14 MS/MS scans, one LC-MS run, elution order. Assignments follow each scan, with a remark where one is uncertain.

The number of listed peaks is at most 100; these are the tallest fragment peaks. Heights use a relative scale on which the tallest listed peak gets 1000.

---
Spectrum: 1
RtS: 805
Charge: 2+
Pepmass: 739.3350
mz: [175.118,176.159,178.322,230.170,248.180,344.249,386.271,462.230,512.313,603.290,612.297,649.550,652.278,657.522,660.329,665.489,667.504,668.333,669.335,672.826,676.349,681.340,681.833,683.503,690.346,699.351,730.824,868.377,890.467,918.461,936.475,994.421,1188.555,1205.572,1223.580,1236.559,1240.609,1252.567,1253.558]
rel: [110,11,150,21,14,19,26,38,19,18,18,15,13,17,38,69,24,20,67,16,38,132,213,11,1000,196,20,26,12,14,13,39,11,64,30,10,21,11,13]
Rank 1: no reliable match

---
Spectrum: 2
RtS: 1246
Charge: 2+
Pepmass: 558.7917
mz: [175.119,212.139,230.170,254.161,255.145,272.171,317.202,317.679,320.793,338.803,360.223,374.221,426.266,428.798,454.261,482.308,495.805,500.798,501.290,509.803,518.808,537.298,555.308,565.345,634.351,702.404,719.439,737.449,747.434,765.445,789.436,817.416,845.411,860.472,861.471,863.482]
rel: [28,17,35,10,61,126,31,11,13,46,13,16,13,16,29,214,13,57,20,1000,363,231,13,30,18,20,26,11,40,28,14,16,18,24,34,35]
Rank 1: [TMT6plex]-SHT[Phospho]PIPR - 95%
Labelled peaks: 175.119 [y1] | 230.170 [cleaved tag] | 254.161 [y2-H2O] | 255.145 [y2-NH3] | 272.171 [y2] | 317.202 [b1] | 317.679 [b4-H3PO4++] | 374.221 [b5-H3PO4++] | 426.266 [a2] | 454.261 [b2] | 482.308 [y4] | 509.803 [prec-H3PO4++] | 537.298 [b3-H3PO4] | 565.345 [y5-H3PO4] | 634.351 [b4-H3PO4] | 702.404 [y6-H3PO4] | 747.434 [b5-H3PO4] | 817.416 [a5] | 845.411 [b5]

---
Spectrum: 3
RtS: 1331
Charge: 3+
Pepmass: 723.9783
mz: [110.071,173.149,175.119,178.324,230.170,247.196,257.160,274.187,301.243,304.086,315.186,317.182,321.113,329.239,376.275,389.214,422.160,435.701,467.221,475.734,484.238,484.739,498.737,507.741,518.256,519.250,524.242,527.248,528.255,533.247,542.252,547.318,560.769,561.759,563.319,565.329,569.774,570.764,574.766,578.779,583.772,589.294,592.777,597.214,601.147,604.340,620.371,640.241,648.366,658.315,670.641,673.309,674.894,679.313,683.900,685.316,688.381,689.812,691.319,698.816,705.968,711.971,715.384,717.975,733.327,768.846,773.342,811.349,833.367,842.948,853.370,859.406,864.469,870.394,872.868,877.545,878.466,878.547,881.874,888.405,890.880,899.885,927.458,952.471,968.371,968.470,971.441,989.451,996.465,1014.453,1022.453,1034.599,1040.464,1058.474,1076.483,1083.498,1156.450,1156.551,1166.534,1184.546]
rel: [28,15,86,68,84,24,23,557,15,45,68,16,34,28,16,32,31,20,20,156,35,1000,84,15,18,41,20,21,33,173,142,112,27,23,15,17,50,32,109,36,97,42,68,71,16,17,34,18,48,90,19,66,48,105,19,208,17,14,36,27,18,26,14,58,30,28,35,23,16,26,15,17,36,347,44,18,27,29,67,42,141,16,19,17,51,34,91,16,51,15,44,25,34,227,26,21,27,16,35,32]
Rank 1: unassigned

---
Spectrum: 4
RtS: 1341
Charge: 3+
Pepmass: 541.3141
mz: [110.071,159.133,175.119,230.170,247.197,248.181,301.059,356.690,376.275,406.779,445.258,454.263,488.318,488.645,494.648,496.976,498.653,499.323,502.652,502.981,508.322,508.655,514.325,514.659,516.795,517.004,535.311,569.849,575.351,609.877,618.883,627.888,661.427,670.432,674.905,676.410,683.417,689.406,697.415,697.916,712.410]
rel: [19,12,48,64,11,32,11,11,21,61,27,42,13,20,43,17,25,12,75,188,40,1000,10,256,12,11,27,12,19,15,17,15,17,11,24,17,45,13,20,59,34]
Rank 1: [TMT6plex]-RK[TMT6plex]S[Phospho]HSLSIR - 95%
Labelled peaks: 110.071 [H immonium] | 175.119 [y1] | 230.170 [cleaved tag] | 406.779 [b3-H3PO4++] | 488.318 [y4] | 508.655 [prec-H3PO4+++] | 535.311 [prec-H2O+++] | 569.849 [y8-H3PO4++] | 575.351 [y5] | 618.883 [b7-H3PO4++] | 712.410 [y6]

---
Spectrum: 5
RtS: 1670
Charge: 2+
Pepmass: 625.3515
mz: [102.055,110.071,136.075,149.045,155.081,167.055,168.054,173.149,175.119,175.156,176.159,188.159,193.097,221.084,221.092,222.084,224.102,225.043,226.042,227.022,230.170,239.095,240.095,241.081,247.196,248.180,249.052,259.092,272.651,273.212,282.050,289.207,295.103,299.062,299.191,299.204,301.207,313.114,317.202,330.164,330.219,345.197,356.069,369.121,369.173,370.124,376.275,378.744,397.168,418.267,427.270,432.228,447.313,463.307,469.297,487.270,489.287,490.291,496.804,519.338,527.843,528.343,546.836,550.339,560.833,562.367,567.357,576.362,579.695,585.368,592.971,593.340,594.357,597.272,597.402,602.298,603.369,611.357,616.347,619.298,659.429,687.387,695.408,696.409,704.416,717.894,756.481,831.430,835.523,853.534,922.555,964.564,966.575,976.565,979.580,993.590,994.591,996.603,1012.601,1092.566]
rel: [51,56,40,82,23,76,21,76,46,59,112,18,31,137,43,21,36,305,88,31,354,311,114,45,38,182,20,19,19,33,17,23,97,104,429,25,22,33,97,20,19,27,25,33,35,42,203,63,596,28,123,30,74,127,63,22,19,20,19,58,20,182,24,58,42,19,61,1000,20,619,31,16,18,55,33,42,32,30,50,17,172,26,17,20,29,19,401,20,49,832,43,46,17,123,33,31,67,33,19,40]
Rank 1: [TMT6plex]-S[Phospho]PPPVSK[TMT6plex] - 85%
Labelled peaks: 230.170 [cleaved tag] | 330.219 [y4++] | 369.173 [a1] | 376.275 [y1] | 378.744 [y5++] | 397.168 [b1] | 418.267 [y6-H2O++] | 427.270 [y6++] | 463.307 [y2] | 576.362 [prec-H3PO4++] | 616.347 [prec-H2O++] | 659.429 [y4] | 756.481 [y5] | 835.523 [y6-H2O] | 853.534 [y6]

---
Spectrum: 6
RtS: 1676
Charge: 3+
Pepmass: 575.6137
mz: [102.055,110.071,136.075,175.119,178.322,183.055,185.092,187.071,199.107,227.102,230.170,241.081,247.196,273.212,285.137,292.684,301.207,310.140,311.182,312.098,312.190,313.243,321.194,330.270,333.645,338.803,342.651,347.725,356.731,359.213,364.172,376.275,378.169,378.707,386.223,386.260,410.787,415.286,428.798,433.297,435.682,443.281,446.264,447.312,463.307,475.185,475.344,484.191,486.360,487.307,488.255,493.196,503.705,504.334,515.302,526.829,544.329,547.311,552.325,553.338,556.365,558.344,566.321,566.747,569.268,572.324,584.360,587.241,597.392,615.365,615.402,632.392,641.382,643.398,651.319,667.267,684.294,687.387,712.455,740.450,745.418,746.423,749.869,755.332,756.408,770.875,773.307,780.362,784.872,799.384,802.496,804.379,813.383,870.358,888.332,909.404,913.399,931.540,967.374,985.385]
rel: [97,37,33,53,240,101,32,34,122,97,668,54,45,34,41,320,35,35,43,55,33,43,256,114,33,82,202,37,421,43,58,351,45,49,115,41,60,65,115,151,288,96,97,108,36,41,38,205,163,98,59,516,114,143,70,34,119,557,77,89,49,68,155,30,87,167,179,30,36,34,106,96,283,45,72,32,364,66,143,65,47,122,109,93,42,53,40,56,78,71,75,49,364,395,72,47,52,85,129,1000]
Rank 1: no reliable match

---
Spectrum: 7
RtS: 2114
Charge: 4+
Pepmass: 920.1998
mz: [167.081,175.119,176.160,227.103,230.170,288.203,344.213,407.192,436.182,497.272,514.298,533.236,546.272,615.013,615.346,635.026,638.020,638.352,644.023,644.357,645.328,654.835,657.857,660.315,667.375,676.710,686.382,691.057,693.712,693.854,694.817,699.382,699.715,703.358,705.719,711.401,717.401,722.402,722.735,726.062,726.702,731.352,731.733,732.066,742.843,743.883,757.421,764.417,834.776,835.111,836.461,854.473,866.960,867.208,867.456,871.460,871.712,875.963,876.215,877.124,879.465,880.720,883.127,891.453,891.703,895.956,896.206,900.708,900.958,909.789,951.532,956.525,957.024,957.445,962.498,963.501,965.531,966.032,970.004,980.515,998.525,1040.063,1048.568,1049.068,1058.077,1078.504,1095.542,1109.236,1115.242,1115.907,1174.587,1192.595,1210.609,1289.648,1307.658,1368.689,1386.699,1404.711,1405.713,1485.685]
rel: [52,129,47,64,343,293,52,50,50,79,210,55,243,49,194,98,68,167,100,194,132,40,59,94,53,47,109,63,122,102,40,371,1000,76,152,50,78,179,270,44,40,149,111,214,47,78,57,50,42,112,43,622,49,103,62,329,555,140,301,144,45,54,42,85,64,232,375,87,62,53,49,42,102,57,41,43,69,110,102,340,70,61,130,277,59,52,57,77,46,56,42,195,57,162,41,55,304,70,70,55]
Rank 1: [TMT6plex]-NSDNAPEK[TMT6plex]GNK[TMT6plex]SPS[Phospho]PPPDGS[Phospho]PAATPEIR - 80% / [TMT6plex]-NSDNAPEK[TMT6plex]GNK[TMT6plex]S[Phospho]PSPPPDGS[Phospho]PAATPEIR - 15%
Labelled peaks for the leading candidate: 175.119 [y1] | 230.170 [cleaved tag] | 288.203 [y2] | 344.213 [b1] | 407.192 [internal-PPPD] | 497.272 [y4-NH3] | 514.298 [y4] | 546.272 [b3] | 615.013 [b11+++] | 615.346 [y5] | 644.023 [b12+++] | 644.357 [b12+++ iso1] | 645.328 [y13-H3PO4++] | 657.857 [b8++] | 660.315 [b4] | 686.382 [y6] | 693.854 [y14-H3PO4++] | 703.358 [a5] | 731.352 [b5] | 742.843 [y14++] | 757.421 [y7] | 836.461 [y8-H2O] | 854.473 [y8] | 956.525 [b12-H2O++] | 957.024 [b12-NH3++] | 957.445 [b7] | 965.531 [b12++] | 966.032 [b12++ iso1] | 980.515 [y10-H3PO4] | 1048.568 [b14-H3PO4++] | 1049.068 [b14-H3PO4++ iso1] | 1095.542 [y11-H3PO4] | 1192.595 [y12-H3PO4] | 1289.648 [y13-H3PO4] | 1386.699 [y14-H3PO4]

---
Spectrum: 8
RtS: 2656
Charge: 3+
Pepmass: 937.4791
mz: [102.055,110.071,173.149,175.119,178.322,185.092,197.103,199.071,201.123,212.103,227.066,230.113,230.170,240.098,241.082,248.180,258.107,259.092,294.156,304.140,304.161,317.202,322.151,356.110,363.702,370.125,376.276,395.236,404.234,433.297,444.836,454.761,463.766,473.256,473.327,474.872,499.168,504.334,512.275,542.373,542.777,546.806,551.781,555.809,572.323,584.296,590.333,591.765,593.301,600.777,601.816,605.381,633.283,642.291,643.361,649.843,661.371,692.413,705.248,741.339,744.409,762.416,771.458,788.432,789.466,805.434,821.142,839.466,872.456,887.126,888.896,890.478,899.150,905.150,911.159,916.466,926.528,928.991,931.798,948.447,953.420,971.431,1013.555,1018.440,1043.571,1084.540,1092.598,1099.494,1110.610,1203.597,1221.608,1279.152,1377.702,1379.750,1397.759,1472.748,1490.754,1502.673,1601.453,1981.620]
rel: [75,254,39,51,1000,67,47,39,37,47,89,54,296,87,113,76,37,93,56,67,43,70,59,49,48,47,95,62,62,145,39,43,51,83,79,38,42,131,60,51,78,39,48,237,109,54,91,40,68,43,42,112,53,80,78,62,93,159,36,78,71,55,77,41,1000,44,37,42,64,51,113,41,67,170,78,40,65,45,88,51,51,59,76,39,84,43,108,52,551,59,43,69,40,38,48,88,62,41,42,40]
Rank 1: [TMT6plex]-SSSVATQQT[Phospho]TLSSIPSHPSTAGK[TMT6plex] - 75% / [TMT6plex]-SSSVATQQTT[Phospho]LSSIPSHPSTAGK[TMT6plex] - 20%
Labelled peaks for the leading candidate: 110.071 [H immonium] | 185.092 [internal-PS] | 201.123 [internal-LS] | 212.103 [internal-TQ-H2O] | 230.113 [internal-TQ] | 230.170 [cleaved tag] | 304.140 [internal-PSH-H2O] | 317.202 [b1] | 322.151 [internal-PSH] | 376.276 [y1] | 395.236 [y6++] | 404.234 [b2] | 433.297 [y2] | 454.761 [y7-H2O++] | 463.766 [y7++] | 473.256 [b3-H2O] | 504.334 [y3] | 546.806 [y9-H2O++] | 555.809 [y9++] | 572.323 [b4-H2O] | 590.333 [b4] | 605.381 [y4] | 643.361 [b5-H2O] | 661.371 [b5] | 692.413 [y5] | 744.409 [b6-H2O] | 762.416 [b6] | 771.458 [y6-H2O] | 789.466 [y6] | 890.478 [b7] | 926.528 [y7] | 931.798 [prec-NH3+++] | 1013.555 [y8] | 1092.598 [y9-H2O] | 1110.610 [y9] | 1379.750 [y12-H2O] | 1397.759 [y12]

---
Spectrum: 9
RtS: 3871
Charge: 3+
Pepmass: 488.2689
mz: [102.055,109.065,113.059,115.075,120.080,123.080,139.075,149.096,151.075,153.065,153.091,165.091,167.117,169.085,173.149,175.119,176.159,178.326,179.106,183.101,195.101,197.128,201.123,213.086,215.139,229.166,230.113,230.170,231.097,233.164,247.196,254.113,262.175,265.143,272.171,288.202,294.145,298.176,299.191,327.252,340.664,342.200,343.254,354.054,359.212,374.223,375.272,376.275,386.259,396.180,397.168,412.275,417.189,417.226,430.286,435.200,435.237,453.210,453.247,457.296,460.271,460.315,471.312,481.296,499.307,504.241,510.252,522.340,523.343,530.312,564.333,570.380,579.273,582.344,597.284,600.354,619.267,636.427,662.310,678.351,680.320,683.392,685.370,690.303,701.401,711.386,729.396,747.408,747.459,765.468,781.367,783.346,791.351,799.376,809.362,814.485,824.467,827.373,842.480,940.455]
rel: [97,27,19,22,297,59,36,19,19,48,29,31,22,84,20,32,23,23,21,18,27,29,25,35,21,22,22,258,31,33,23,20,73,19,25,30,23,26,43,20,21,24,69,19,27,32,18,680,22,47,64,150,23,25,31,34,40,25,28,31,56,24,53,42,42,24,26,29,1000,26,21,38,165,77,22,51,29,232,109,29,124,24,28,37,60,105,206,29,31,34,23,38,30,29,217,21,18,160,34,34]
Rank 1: [TMT6plex]-S[Phospho]LSTELFK[TMT6plex] - 50% / [TMT6plex]-S[Phospho]LSTEIFK[TMT6plex] - 50%
Labelled peaks for the leading candidate: 102.055 [E immonium] | 120.080 [F immonium] | 201.123 [internal-LS] | 213.086 [internal-TE-H2O] | 230.170 [cleaved tag] | 231.097 [internal-TE] | 262.175 [y2++] | 376.275 [y1] | 397.168 [b1] | 412.275 [b2-H3PO4] | 499.307 [b3-H3PO4] | 510.252 [b2] | 523.343 [y2] | 579.273 [b3-H2O] | 597.284 [b3] | 600.354 [b4-H3PO4] | 636.427 [y3] | 680.320 [b4-H2O] | 729.396 [b5-H3PO4] | 747.459 [y4-H2O] | 765.468 [y4] | 799.376 [a5] | 809.362 [b5-H2O] | 827.373 [b5] | 842.480 [b6-H3PO4] | 940.455 [b6]

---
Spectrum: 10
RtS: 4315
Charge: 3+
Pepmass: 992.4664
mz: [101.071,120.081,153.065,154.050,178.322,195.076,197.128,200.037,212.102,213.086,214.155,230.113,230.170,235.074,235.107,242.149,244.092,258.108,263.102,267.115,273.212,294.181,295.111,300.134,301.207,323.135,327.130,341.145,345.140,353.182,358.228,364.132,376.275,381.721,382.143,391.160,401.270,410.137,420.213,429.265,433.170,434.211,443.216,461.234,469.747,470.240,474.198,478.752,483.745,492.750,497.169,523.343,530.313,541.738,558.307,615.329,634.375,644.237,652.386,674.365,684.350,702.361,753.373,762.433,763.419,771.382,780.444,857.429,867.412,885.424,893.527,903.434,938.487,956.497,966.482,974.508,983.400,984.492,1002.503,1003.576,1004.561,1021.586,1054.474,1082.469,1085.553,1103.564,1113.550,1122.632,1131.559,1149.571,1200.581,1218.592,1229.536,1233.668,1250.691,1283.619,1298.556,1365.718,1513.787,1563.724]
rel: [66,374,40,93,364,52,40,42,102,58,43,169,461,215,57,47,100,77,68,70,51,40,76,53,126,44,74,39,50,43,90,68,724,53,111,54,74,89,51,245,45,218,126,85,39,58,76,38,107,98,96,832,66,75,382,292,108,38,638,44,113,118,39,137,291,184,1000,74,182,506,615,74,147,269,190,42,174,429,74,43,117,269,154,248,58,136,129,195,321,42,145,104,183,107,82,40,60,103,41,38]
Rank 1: [TMT6plex]-AGAEGSS[Phospho]NVFSM[Oxidation]FDQTQIQEFK[TMT6plex] - 95%
Labelled peaks: 101.071 [Q immonium] | 120.081 [F immonium] | 212.102 [internal-QT-H2O] | 214.155 [internal-QI-CO] | 230.113 [internal-QT] | 230.170 [cleaved tag] | 235.074 [internal-SM[Oxidation]] | 235.107 [internal-FS] | 242.149 [internal-QI] | 244.092 [internal-DQ] | 258.108 [internal-QE] | 263.102 [internal-FD] | 267.115 [internal-M[Oxidation]F-CO] | 273.212 [a1] | 295.111 [internal-M[Oxidation]F] | 301.207 [b1] | 327.130 [internal-DQT-H2O] | 345.140 [internal-DQT] | 358.228 [b2] | 364.132 [internal-FSM[Oxidation]-H2O] | 376.275 [y1] | 381.721 [y4-H2O++] | 382.143 [internal-FSM[Oxidation]] | 391.160 [internal-FDQ] | 401.270 [a3] | 410.137 [internal-M[Oxidation]FD] | 429.265 [b3] | 497.169 [internal-SM[Oxidation]FD] | 523.343 [y2] | 530.313 [a4] | 558.307 [b4] | 615.329 [b5] | 634.375 [y3-H2O] | 652.386 [y3] | 674.365 [a6] | 684.350 [b6-H2O] | 702.361 [b6] | 762.433 [y4-H2O] | 763.419 [y4-NH3] | 771.382 [b7-H3PO4] | 780.444 [y4] | 885.424 [b8-H3PO4] | 893.527 [y5] | 983.400 [b8] | 984.492 [b9-H3PO4] | 1003.576 [y6-H2O] | 1004.561 [y6-NH3] | 1021.586 [y6] | 1054.474 [a9] | 1082.469 [b9] | 1122.632 [y7] | 1131.559 [b10-H3PO4] | 1218.592 [b11-H3PO4] | 1229.536 [b10] | 1233.668 [y8-NH3] | 1250.691 [y8] | 1298.556 [b11-H2O] | 1365.718 [y9]

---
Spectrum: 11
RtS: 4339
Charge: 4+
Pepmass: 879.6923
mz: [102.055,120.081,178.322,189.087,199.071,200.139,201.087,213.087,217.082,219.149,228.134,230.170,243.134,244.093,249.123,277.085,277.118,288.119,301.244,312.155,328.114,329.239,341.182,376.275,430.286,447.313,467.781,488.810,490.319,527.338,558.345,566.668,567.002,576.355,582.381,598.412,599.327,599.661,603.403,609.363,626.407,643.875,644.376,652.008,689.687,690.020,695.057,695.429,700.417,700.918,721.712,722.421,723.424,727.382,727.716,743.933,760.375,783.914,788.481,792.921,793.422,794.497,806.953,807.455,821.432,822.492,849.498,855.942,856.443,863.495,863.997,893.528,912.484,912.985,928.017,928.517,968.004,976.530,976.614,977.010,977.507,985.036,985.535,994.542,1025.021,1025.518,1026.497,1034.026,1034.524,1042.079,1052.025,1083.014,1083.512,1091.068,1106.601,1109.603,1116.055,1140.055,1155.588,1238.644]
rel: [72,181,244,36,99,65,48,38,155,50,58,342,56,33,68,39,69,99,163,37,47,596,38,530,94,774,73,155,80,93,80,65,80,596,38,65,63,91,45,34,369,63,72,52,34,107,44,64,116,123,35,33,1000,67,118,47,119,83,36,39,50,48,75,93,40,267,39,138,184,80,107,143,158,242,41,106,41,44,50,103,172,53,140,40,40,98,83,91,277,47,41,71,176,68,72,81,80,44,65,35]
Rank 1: [TMT6plex]-VPTVPPRPGSS[Phospho]LSGS[Phospho]IENLESEAVFEAK[TMT6plex] - 80% / [TMT6plex]-VPTVPPRPGS[Phospho]SLSGS[Phospho]IENLESEAVFEAK[TMT6plex] - 15%
Labelled peaks for the leading candidate: 102.055 [E immonium] | 120.081 [F immonium] | 189.087 [internal-ES-CO] | 199.071 [internal-ES-H2O] | 200.139 [internal-NL-CO] | 201.087 [internal-EA] | 217.082 [internal-ES] | 228.134 [internal-NL] | 230.170 [cleaved tag] | 243.134 [internal-IE] | 244.093 [internal-EN] | 249.123 [internal-FE-CO] | 277.118 [internal-FE] | 288.119 [internal-SEA] | 301.244 [a1] | 329.239 [b1] | 376.275 [y1] | 430.286 [y2-NH3] | 447.313 [y2] | 488.810 [b7++] | 527.338 [b3] | 558.345 [y3-H2O] | 576.355 [y3] | 598.412 [a4] | 609.363 [b10++] | 626.407 [b4] | 643.875 [b11-H3PO4++] | 644.376 [b11-H3PO4++ iso1] | 700.417 [b12-H3PO4++] | 700.918 [b12-H3PO4++ iso1] | 723.424 [y4] | 743.933 [b13-H3PO4++] | 783.914 [b13-H2O++] | 792.921 [b13++] | 793.422 [b13++ iso1] | 821.432 [b14++] | 822.492 [y5] | 855.942 [b15-H3PO4++] | 856.443 [b15-H3PO4++ iso1] | 893.528 [y6] | 912.484 [b16-H3PO4++] | 912.985 [b16-H3PO4++ iso1] | 976.614 [b7] | 977.010 [b17-H3PO4++] | 977.507 [b17-H3PO4++ iso1] | 1034.026 [b18-H3PO4++] | 1083.014 [b18++] | 1083.512 [b18++ iso1] | 1109.603 [y8] | 1238.644 [y9]

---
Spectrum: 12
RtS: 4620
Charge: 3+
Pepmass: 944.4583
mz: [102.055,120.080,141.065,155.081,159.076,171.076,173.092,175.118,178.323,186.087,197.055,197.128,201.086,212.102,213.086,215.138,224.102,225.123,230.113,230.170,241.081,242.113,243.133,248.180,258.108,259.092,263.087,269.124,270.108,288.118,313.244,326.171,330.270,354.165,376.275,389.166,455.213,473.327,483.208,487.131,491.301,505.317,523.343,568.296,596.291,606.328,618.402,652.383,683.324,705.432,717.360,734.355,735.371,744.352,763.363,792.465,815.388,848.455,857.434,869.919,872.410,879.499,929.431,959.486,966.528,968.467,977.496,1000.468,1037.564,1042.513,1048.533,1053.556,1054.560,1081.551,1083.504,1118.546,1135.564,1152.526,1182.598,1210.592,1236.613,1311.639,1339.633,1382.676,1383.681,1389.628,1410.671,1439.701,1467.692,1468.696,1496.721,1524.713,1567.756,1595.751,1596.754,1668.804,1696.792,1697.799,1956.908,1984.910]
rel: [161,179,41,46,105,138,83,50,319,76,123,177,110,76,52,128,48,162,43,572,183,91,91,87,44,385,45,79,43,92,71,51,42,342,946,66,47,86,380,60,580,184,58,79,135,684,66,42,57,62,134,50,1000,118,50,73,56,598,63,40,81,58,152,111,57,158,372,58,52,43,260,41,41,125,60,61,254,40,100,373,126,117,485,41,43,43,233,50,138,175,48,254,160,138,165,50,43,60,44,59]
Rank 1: not identified

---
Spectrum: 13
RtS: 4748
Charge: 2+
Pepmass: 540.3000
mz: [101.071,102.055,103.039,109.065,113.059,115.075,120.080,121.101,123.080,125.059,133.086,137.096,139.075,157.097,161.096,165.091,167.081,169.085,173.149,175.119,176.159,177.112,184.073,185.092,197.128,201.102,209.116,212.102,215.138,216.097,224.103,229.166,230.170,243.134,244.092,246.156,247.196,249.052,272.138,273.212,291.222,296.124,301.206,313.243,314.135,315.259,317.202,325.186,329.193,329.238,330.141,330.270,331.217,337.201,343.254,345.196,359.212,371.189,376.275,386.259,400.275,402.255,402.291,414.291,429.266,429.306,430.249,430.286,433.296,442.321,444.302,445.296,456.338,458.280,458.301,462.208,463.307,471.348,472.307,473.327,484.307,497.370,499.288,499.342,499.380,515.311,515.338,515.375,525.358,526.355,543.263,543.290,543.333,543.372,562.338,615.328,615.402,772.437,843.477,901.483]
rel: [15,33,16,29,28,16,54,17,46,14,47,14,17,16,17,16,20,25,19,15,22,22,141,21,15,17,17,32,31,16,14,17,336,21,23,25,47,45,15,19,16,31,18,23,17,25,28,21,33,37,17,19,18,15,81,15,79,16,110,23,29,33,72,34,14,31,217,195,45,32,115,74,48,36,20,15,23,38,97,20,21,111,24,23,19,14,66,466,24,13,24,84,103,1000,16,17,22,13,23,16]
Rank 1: unassigned

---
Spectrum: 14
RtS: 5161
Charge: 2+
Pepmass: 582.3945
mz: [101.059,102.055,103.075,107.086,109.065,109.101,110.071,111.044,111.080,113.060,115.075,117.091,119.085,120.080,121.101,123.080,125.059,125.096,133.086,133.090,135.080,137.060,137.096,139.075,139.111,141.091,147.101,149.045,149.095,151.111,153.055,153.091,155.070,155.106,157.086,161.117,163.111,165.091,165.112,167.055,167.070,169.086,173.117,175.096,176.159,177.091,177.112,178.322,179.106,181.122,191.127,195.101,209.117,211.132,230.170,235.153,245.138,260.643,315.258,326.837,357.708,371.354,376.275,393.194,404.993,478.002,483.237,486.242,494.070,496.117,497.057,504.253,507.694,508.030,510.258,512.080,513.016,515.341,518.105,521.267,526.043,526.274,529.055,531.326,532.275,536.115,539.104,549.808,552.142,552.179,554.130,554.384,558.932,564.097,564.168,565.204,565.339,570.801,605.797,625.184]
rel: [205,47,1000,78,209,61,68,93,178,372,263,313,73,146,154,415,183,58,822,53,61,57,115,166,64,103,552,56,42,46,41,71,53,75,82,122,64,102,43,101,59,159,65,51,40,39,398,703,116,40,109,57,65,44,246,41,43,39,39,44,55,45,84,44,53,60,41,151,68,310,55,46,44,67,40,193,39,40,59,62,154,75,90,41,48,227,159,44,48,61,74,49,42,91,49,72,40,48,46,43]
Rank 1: no peptide assigned

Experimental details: The sample originates from Mus musculus. Sample conditions: strain: C57BL/6J; material: quadriceps muscle; extract: TiO2 phosphopeptide enrichment (acetyl-lysine flow-through); sex: female; mixed groups: young, aged, aged + Corylin, pooled reference. The peptides result from digestion with trypsin. Tandem mass spectra were obtained on Orbitrap Fusion Lumos.